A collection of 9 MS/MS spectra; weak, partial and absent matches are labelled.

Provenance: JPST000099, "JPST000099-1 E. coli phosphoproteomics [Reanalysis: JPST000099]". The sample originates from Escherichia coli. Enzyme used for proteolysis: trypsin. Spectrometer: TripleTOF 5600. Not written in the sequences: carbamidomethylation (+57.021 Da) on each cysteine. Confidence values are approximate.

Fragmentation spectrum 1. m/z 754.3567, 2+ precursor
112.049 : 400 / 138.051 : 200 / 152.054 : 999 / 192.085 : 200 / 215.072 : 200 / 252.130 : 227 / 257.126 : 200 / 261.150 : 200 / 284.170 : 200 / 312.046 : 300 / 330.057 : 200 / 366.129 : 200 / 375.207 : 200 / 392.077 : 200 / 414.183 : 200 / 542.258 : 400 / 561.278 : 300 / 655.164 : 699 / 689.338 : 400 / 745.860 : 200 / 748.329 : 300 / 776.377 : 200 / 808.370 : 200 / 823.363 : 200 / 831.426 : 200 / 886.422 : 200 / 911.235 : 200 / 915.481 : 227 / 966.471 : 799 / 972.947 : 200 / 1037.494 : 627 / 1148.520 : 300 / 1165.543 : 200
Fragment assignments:
- y8, 966.47
- y9, 1037.49
- y10, 1165.54
- b5, 542.26
- b6, 689.34
- y10-NH3, 1148.52
Possible peptides:
- DVQQAFEESVNNK 0.90

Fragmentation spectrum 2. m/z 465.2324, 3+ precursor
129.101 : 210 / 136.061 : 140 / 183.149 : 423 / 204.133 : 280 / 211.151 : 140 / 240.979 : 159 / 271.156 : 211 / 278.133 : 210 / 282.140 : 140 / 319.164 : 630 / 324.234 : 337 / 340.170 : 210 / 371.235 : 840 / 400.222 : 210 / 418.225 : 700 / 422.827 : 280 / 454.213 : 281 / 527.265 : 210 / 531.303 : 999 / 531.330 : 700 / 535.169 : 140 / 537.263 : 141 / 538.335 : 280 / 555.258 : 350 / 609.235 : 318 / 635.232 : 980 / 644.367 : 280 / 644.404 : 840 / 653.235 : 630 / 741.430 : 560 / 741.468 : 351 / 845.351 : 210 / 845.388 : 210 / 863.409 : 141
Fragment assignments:
- y2, 204.13
- y3, 319.16
- y4, 418.23
- y6, 644.40
- y7, 741.47
- y7 2+, 371.24
- b2, 271.16
- b5, 653.24
- y4-H2O, 400.22
- b3-H3PO4, 340.17
- b4-H3PO4, 454.21
- b4-NH3, 535.17
- b5-H3PO4, 555.26
- b5-H2O, 635.23
- b5-H3PO4 2+, 278.13
- b7-H2O, 845.35
Possible peptides:
- NRS[Phospho]NTPILVDGK 0.99

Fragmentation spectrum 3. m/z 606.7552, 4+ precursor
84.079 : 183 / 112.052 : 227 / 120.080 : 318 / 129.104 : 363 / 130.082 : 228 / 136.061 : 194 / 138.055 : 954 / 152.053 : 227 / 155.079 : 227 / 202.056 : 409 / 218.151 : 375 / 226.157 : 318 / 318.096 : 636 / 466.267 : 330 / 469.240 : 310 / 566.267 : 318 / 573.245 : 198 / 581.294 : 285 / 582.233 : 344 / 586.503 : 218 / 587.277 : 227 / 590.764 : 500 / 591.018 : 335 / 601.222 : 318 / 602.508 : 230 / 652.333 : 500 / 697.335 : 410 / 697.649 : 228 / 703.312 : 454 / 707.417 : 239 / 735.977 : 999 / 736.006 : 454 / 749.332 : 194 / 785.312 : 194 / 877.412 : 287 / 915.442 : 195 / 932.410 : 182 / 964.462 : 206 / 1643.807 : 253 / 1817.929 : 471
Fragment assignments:
- y2, 218.15
- y4, 466.27
- y5, 581.29
- y6, 652.33
- y10 2+, 582.23
- y15 3+, 587.28
- y19 3+, 735.98
- y1-H2O, 129.10
- y8-H2O, 877.41
- int SDD, 318.10
- int PKQD, 469.24
- imm. F, 120.08
Possible peptides:
- AM[Oxidation]SDDEPKQDKTS[Phospho]QDADFTAK 0.60
- AM[Oxidation]SDDEPKQDKT[Phospho]SQDADFTAK 0.15
- AM[Oxidation]S[Phospho]DDEPKQDKTSQDADFTAK 0.15

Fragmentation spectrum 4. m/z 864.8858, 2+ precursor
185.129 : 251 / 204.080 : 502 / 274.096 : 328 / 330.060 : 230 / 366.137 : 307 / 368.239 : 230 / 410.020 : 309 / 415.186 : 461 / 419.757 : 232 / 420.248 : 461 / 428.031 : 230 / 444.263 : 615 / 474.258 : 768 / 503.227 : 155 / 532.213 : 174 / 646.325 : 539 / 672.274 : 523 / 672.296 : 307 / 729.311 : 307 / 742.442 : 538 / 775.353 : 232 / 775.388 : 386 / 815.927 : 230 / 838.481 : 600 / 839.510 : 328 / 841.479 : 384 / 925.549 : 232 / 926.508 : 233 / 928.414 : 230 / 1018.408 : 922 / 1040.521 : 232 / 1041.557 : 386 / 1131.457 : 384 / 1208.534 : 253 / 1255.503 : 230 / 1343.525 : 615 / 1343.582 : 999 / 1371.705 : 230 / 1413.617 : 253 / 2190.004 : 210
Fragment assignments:
- y4, 474.26
- y6, 646.33
- y7, 775.35
- y8, 1018.41
- y9, 1131.46
- y11, 1343.53
- y11 2+, 672.27
- y12 2+, 729.31
- b2, 185.13
- b11, 1255.50
Possible peptides:
- ALSNPDLY[Phospho]EGDGELR 0.99

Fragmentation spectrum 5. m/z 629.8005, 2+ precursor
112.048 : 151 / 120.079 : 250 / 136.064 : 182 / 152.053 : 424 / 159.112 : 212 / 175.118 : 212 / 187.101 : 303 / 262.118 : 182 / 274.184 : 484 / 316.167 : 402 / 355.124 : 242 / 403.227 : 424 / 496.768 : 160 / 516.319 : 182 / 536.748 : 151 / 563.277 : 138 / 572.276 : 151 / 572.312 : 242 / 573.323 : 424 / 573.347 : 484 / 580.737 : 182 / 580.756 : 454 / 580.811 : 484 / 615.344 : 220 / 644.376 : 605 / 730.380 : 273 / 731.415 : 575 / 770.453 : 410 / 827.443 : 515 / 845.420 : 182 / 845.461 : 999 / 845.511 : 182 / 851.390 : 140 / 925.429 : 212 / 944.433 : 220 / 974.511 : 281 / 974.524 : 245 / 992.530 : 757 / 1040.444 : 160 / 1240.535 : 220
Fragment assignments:
- y1, 175.12
- y2, 274.18
- y3, 403.23
- y4, 516.32
- y5, 573.35
- y6, 644.38
- y7, 731.42
- y8, 845.46
- y9, 992.53
- y9 2+, 496.77
- y8-H2O, 827.44
- y9-H2O, 974.51
- b3-H3PO4, 316.17
- prec-H3PO4 2+, 580.81
- imm. F, 120.08
Possible peptides:
- S[Phospho]VFNSAGLEVR 0.99

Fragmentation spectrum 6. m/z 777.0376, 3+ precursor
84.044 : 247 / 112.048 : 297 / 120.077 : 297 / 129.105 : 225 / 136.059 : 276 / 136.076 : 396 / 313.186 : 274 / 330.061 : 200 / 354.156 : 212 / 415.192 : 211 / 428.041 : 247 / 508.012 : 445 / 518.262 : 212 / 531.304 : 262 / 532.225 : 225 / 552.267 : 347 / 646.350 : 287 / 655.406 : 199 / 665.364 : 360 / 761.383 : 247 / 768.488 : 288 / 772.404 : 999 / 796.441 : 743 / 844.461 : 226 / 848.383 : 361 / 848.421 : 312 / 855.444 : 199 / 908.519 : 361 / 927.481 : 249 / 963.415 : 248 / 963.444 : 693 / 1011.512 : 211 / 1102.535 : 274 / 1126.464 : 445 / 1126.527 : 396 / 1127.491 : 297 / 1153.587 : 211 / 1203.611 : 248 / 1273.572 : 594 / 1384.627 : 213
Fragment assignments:
- y5, 646.35
- y6, 761.38
- y7, 848.42
- y8, 963.44
- y10, 1273.57
- b3, 313.19
- b7, 796.44
- b8, 927.48
- b10, 1203.61
- y1-H2O, 129.11
- y11-H2O, 1384.63
- b6-NH3, 665.36
- imm. Y, 136.08
Possible peptides:
- QLAQQLNMEFYDSDQEIEK 0.90

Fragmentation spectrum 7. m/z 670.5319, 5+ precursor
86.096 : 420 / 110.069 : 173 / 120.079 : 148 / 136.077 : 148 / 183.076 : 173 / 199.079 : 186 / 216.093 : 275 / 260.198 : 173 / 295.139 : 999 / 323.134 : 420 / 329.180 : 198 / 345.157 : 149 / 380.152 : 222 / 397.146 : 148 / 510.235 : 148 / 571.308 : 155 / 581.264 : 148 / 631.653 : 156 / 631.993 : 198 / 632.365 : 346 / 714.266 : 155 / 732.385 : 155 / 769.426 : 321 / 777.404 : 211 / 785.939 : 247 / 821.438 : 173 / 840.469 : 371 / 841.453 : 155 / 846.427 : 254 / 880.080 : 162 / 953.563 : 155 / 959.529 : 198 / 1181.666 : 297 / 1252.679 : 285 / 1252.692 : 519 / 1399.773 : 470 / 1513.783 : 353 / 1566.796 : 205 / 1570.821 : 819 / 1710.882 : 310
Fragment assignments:
- y6, 732.39
- y7, 846.43
- y14, 1566.80
- y23 3+, 880.08
- b3, 329.18
- imm. L/I, 86.10
- imm. H, 110.07
- imm. F, 120.08
- imm. Y, 136.08
Possible peptides:
- TNLVGLLDGYFHHEADVEGGQHLNVNVMNR 0.60

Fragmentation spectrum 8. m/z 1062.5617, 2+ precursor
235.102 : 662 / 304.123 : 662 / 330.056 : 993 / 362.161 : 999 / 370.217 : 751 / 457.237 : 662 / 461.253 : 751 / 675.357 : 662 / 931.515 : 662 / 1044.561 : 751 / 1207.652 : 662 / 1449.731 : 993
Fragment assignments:
- y6, 675.36
- y9, 1044.56
- y10, 1207.65
- y17 2+, 931.52
- b13, 1449.73
Possible peptides:
- DFVVLTGNAYLQQVDSNIK 0.60

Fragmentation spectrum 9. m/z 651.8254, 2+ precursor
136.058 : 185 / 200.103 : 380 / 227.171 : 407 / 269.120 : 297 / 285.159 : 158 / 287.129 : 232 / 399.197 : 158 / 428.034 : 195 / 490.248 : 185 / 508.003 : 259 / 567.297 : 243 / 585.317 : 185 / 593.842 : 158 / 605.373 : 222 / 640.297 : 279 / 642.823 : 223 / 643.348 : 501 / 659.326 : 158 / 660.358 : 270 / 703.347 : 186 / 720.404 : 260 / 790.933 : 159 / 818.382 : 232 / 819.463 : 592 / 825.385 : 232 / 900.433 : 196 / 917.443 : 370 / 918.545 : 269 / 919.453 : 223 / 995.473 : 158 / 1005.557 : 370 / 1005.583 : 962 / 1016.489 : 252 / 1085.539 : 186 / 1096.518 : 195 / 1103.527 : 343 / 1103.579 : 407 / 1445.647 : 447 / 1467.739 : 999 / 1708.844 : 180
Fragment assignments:
- y5, 703.35
- y6, 818.38
- y7, 917.44
- y8, 1016.49
- y9, 1103.53
- b2, 200.10
- b3, 287.13
- y5-H3PO4, 605.37
- y6-H3PO4, 720.40
- y7-H3PO4, 819.46
- y8-H3PO4, 918.55
- y9-H3PO4, 1005.56
- y9-H2O, 1085.54
- b3-H2O, 269.12
- prec-H2O 2+, 642.82
Possible peptides:
- AQSVVDYLIS[Phospho]K 0.99